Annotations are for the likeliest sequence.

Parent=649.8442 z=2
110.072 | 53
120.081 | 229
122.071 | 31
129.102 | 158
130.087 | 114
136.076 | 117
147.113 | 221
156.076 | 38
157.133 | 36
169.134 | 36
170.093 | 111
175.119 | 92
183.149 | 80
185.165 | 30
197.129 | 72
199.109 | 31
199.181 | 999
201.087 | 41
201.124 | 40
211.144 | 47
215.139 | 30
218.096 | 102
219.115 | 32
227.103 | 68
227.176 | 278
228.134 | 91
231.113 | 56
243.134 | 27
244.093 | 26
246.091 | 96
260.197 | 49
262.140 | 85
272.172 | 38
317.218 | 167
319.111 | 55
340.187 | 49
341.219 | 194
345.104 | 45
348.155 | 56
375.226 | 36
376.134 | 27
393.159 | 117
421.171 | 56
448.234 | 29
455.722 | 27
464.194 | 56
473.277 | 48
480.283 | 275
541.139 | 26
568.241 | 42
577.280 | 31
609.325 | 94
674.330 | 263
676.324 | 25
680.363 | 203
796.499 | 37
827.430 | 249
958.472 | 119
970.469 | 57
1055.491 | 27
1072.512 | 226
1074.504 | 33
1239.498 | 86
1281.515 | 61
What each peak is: y1 147.113 | y2 260.197 | y3 317.218 | y4 480.283 | y5 609.325 | y6 680.363 | y7 827.430 | y8 958.472 | y9 1072.512 | b2 227.176 | b3 341.219 | y1-H2O 129.102 | y1-NH3 130.087 | y9-NH3 1055.491 | a2 199.181 | AE internal 201.087 | NM-CO internal 218.096 | FA internal 219.115 | IN internal 228.134 | NM internal 246.091 | FAE internal 348.155 | NMF internal 393.159 | AEYG internal 421.171 | NMFA internal 464.194 | immonium F 120.081 | immonium Y 136.076
Candidate peptides: {"LINMFAEYGIK": "99%"}
Modified residues: none
Elemental formula: C61H95N13O16S
Precursor mass error: -0.2 ppm
Cleavages seen: 9 of 10
Neutral mass: 1297.674 Da
Order taken from the database: none

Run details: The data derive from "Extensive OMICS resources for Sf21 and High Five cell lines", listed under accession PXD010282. Species in the dataset: Spodoptera frugiperda and Trichoplusia ni. Conditions of this sample: strain: Sf21; material: cells; extract: tryptic peptides, high pH reversed-phase prefractionated; method: MaxQuant Andromeda peak list, HCD FTMS. The peptides result from digestion with trypsin. Multiply charged fragments may be listed at their singly charged m/z, since the data were charge-deconvoluted.